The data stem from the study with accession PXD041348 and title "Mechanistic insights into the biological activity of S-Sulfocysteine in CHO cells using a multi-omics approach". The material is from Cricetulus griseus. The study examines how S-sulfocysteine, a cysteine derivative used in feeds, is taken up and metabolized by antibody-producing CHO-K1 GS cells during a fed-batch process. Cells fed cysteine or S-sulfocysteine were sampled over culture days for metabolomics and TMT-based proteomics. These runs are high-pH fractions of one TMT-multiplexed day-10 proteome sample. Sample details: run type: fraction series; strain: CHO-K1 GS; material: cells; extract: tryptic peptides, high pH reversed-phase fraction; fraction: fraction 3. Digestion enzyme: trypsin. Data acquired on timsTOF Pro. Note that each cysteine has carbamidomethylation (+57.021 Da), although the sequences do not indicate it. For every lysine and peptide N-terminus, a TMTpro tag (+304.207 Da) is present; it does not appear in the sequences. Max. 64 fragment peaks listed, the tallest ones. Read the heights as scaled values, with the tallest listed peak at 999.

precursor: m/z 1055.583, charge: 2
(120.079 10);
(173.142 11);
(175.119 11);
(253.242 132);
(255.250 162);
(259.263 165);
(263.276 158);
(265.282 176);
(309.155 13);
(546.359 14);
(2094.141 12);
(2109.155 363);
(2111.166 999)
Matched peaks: none
Peptide matches:
1. DVAPTSDVPSPTTSK, probability 60%